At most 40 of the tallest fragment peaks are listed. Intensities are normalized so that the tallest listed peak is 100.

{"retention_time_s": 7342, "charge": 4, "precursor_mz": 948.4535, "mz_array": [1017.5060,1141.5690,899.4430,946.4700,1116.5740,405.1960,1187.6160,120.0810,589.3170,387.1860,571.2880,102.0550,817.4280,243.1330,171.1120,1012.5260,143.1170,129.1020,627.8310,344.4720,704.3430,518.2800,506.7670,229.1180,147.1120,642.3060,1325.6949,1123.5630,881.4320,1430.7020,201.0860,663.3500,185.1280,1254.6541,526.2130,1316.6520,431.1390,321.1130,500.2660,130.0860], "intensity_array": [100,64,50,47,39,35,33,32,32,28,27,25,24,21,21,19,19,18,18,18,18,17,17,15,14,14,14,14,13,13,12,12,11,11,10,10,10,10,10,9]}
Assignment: QGLEDVSGLLELAVEADDEETFNEAVAELDALEEK (very strong)
PTMs: none; Precursor mass error: +0.1 ppm; Intensity explained: 89%; Backbone bonds with an ion: 18 of 34; Neutral mass: 3789.785 Da; Order taken from the database: Q1-V6, S7-L9, V14-F22
Peak labels: 147.11 y1, 405.20 y3, 518.28 y4, 589.32 y5, 704.34 y6, 817.43 y7, 946.47 y8, 1017.51 y9, 1116.57 y10, 1187.62 y11, 1316.65 y12, 1430.70 y13, 642.31 b6, 899.44 b9, 1012.53 b10, 1141.57 b11, 1254.65 b12, 1325.69 b13, 129.10 y1-H2O, 130.09 y1-NH3, 387.19 y3-H2O, 500.27 y4-H2O, 526.21 b5-NH3, 881.43 b9-H2O, 1123.56 b11-H2O, 143.12 internal GL-CO, 171.11 internal GL, 185.13 internal LA, 201.09 internal EA, 229.12 internal VE, 243.13 internal LE, 431.14 internal EADD, 102.06 imm. E, 120.08 imm. F

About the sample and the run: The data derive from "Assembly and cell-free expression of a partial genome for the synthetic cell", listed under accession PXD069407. The sample: material: cell-free expression reaction (PURE system); time: 16 h at 37 °C; extract: tryptic digest. The protease here was trypsin. Spectra were acquired on Q Exactive.